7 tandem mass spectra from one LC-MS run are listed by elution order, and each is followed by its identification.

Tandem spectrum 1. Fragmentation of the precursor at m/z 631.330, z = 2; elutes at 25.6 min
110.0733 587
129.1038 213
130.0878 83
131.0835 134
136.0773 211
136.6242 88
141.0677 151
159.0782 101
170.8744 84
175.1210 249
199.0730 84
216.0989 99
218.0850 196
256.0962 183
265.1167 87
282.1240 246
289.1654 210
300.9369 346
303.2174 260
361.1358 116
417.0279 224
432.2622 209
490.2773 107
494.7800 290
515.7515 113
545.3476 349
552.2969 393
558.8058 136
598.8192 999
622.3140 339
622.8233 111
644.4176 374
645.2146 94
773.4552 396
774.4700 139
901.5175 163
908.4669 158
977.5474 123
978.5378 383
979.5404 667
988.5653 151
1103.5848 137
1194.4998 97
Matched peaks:
y1+	175.1210
y2+	303.2174
y3+	432.2622
y4+	545.3476
y5+	644.4176
y6+	773.4552
y7+	901.5175
y8++	494.7800
y9+	1103.5848
y9++	552.2969
b2+	159.0782
b4+	361.1358
b2-H2O+	141.0677
b3-H2O+	256.0962
a2+	131.0835
prec-NH3++	622.8233
Putative peptide: GTDSQEVIEKR 99%

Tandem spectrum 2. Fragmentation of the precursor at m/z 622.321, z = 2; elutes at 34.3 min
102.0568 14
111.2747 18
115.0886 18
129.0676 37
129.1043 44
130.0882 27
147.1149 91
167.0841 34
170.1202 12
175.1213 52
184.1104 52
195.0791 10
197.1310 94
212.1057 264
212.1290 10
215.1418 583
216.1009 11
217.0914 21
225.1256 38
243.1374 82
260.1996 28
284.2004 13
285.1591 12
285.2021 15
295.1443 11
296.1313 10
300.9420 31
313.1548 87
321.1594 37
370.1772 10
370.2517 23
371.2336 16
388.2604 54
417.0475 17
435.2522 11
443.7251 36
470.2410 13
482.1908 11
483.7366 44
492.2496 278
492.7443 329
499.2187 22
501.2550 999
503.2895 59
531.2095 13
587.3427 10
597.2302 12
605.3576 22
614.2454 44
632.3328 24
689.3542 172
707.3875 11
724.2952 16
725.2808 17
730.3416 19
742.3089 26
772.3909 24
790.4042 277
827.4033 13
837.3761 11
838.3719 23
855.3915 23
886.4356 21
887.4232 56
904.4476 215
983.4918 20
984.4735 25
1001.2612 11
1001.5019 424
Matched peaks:
y1+	147.1149
y2+	260.1996
y3+	388.2604
y4+	503.2895
y5+	632.3328
y6+	689.3542
y7+	790.4042
y8+	904.4476
y9+	1001.5019
y9++	501.2550
b2+	243.1374
y1-H2O+	129.1043
y1-NH3+	130.0882
y3-H2O+	370.2517
y3-NH3+	371.2336
y7-H2O+	772.3909
y8-H2O+	886.4356
y8-NH3+	887.4232
y8-H2O++	443.7251
y9-H2O+	983.4918
y9-NH3+	984.4735
y9-H2O++	492.2496
y9-NH3++	492.7443
b2-H2O+	225.1256
b8-H2O+	838.3719
a1+	102.0568
a2+	215.1418
internal-PN-CO	184.1104
internal-PN	212.1057
internal-NT	216.1009
internal-PNT-H2O	295.1443
internal-PNT	313.1548
internal-PNTG	370.1772
internal-PNTGE	499.2187
internal-PNTGED	614.2454
Putative peptide: EIPNTGEDQLK 99%

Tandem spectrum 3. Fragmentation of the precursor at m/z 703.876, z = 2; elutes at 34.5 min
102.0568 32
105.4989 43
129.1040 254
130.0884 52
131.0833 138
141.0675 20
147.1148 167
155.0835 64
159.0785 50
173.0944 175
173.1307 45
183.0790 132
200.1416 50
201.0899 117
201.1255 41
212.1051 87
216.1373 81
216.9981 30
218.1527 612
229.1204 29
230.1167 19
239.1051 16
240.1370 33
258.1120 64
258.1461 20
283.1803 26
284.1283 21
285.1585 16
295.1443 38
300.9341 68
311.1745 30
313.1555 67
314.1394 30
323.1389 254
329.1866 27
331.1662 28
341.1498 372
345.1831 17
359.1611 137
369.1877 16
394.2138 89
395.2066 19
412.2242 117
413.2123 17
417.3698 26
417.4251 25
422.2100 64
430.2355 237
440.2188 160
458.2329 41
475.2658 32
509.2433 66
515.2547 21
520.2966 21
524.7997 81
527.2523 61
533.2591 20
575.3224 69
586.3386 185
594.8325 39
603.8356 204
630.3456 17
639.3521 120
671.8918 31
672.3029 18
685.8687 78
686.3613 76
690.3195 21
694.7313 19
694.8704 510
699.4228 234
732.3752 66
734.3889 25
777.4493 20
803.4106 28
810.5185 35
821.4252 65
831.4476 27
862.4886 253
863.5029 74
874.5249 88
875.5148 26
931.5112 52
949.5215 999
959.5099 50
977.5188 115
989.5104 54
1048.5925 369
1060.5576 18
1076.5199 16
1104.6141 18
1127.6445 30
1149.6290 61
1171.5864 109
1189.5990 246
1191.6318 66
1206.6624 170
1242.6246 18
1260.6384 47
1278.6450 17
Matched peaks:
y1+	147.1148
y2+	218.1527
y4+	430.2355
y5+	586.3386
y6+	699.4228
y7+	862.4886
y8+	949.5215
y8++	475.2658
y9+	1048.5925
y9++	524.7997
y10++	575.3224
y11+	1206.6624
y11++	603.8356
y12++	639.3521
b2+	201.0899
b3+	258.1120
b4+	359.1611
b5+	458.2329
b9+	977.5188
b11+	1189.5990
b12+	1260.6384
y1-H2O+	129.1040
y1-NH3+	130.0884
y2-H2O+	200.1416
y2-NH3+	201.1255
y4-H2O+	412.2242
y4-NH3+	413.2123
y8-H2O+	931.5112
y11-H2O++	594.8325
y12-H2O++	630.3456
b2-H2O+	183.0790
b4-H2O+	341.1498
b5-H2O+	440.2188
b6-H2O+	527.2523
b7-H2O+	690.3195
b8-H2O+	803.4106
b9-H2O+	959.5099
b11-H2O+	1171.5864
b12-H2O+	1242.6246
a1+	102.0568
a2+	173.0944
a3+	230.1167
a4+	331.1662
prec-H2O++	694.8704
internal-GT-CO	131.0833
internal-GT-H2O	141.0675
internal-GT	159.0785
internal-GTV-H2O	240.1370
internal-GTV	258.1461
internal-PDA	284.1283
internal-AGTV	329.1866
internal-GTVS	345.1831
internal-SYLR	520.2966
Putative peptide: EAGTVSYLRPDAK 99%

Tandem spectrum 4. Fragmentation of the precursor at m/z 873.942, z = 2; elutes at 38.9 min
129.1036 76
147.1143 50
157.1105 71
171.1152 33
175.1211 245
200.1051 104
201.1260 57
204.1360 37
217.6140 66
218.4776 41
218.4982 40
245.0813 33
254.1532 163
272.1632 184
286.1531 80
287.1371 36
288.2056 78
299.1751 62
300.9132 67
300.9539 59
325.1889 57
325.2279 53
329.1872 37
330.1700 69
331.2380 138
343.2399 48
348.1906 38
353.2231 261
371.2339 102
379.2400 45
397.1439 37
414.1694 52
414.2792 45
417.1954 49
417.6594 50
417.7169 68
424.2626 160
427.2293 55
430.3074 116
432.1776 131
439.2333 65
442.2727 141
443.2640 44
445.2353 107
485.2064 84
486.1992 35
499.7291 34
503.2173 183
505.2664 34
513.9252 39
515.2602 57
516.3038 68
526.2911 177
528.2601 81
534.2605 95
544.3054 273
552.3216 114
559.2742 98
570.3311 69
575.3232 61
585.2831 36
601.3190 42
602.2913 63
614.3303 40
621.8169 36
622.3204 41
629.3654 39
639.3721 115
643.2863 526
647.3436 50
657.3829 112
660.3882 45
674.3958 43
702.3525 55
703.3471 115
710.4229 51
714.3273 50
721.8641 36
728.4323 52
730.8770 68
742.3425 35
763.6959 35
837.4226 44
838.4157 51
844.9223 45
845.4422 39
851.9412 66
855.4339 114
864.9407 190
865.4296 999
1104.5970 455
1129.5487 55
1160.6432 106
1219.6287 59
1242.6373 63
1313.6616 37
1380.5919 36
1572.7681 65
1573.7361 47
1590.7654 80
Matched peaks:
y1+	175.1211
y4+	505.2664
y10+	1104.5970
y11+	1219.6287
y14+	1590.7654
b4+	528.2601
b5+	643.2863
b6+	714.3273
b10+	1129.5487
b11+	1242.6373
b11++	621.8169
b12+	1313.6616
b14+	1572.7681
y1-H2O+	157.1105
y2-NH3+	286.1531
y3-NH3+	417.1954
y5-NH3+	601.3190
y14-NH3+	1573.7361
b9-H2O++	499.7291
prec-H2O++	864.9407
prec-NH3++	865.4296
internal-ASQ	287.1371
internal-QSI	329.1872
internal-QSIL	442.2727
b11++ M+1	622.3204
Putative peptide: RNQEDASQSILAMQR 99%

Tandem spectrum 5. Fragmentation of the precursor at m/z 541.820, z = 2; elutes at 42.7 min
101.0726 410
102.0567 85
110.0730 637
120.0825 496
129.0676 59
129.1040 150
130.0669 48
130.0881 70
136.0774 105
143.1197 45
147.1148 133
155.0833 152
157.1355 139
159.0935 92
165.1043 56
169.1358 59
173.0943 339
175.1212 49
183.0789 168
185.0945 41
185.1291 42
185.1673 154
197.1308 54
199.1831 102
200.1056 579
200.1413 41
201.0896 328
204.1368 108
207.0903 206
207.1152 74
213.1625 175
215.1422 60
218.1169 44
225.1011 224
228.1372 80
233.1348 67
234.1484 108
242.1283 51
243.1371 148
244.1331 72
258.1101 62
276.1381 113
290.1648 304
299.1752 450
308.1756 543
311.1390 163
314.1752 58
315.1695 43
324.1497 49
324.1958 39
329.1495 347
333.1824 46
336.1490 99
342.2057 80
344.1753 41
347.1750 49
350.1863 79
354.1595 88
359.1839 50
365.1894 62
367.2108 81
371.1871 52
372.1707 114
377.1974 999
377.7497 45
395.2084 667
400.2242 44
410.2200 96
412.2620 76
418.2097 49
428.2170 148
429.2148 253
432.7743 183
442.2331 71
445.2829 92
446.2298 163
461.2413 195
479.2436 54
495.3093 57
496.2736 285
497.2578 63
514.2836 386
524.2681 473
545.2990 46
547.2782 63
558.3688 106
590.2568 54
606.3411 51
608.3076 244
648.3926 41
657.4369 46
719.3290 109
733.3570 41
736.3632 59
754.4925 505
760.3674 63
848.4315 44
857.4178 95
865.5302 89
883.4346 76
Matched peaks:
y1+	147.1148
y4+	445.2829
y5+	558.3688
y6+	657.4369
y7+	754.4925
y7++	377.7497
b2+	201.0896
b3+	329.1495
y1-H2O+	129.1040
y1-NH3+	130.0881
y8-NH3+	865.5302
b2-H2O+	183.0789
b3-H2O+	311.1390
a2+	173.0943
Imm-Q	101.0726
Imm-E	102.0567
Putative peptide: AEQPVLNALK 99%

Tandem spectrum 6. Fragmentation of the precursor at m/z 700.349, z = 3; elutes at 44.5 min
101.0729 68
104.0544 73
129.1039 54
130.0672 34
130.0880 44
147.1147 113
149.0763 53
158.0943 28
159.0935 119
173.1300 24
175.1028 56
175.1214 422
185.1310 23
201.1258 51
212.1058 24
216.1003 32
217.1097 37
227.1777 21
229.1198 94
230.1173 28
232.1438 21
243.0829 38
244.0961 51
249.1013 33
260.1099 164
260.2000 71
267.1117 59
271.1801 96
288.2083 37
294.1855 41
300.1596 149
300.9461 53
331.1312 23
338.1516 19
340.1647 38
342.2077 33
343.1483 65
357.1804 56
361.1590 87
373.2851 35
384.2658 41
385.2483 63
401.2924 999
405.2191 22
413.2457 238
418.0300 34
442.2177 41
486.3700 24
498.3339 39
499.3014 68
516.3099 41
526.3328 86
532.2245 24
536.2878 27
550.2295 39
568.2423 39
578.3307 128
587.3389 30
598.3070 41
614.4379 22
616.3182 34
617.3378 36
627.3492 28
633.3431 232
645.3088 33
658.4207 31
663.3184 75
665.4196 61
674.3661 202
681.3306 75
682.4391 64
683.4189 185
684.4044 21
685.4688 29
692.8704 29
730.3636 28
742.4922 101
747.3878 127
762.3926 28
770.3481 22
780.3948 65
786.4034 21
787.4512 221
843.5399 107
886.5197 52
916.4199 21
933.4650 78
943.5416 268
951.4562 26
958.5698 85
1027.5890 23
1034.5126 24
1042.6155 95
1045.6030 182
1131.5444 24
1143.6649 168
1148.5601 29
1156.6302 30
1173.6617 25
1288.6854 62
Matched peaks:
y1+	147.1147
y2+	294.1855
y4+	536.2878
y5+	633.3431
y6+	747.3878
y7+	933.4650
y8+	1034.5126
y9+	1148.5601
b2+	267.1117
b3+	338.1516
b5+	568.2423
b6+	681.3306
b7+	780.3948
b9+	951.4562
y1-H2O+	129.1039
y1-NH3+	130.0880
y3-NH3+	405.2191
y5-NH3+	616.3182
y6-NH3+	730.3636
y9-NH3+	1131.5444
b2-H2O+	249.1013
b5-H2O+	550.2295
b6-H2O+	663.3184
b7-H2O+	762.3926
Imm-Q	101.0729
Imm-W	159.0935
Putative peptide: EHAETIVNGNTWNPNQFK 99%

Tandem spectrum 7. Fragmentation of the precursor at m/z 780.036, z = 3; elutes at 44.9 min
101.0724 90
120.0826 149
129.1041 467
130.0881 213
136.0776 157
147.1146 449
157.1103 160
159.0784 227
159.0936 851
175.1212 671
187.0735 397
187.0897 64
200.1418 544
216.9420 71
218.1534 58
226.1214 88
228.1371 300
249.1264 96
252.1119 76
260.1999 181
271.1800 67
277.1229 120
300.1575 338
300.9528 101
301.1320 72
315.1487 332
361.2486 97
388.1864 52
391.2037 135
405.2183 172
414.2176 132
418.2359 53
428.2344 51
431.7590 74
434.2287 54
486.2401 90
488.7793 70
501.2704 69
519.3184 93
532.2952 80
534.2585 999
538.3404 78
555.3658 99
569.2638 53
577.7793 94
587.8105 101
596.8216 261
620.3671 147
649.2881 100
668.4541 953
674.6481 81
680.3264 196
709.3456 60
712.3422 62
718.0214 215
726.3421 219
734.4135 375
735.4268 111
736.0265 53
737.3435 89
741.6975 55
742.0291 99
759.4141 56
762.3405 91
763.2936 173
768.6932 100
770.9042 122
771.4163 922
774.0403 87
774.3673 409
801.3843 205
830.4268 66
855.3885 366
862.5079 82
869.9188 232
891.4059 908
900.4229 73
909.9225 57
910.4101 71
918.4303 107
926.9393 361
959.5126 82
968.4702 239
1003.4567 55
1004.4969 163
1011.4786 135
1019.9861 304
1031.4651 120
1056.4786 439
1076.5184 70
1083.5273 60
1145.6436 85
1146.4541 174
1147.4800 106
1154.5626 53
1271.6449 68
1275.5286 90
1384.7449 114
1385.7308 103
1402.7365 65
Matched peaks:
y1+	147.1146
y2+	260.1999
y3+	361.2486
y5+	519.3184
y6+	620.3671
y7+	734.4135
y8+	862.5079
y8++	431.7590
y9++	488.7793
y10++	532.2952
y11++	596.8216
y14++	801.3843
y15++	869.9188
y16++	926.9393
y17++	1019.9861
y17+++	680.3264
y18++	1076.5184
y18+++	718.0214
y19+++	741.6975
b2+	187.0735
b3+	300.1575
b4+	486.2401
b6+	737.3435
b8+	1031.4651
b10+	1275.5286
b15++	910.4101
y1-H2O+	129.1041
y1-NH3+	130.0881
y11-H2O++	587.8105
y16-NH3++	918.4303
y17-NH3++	1011.4786
a2+	159.0784
a6+	709.3456
a8+	1003.4567
prec-H2O+++	774.0403
prec-NH3+++	774.3673
internal-LWN	414.2176
Imm-Y	136.0776
Imm-W	159.0936
y19+++ M+1	742.0291
Putative peptide: DALWNHYMDESNKNTSATLK 90%

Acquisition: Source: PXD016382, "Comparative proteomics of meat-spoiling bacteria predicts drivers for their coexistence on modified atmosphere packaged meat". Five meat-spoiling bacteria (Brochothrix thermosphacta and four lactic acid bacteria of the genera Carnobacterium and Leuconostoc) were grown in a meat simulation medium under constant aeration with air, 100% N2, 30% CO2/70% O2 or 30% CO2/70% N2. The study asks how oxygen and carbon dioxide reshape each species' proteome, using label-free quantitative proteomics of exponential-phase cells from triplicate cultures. Digest: trypsin. How were the spectra acquired? On Q Exactive HF-X, using HCD.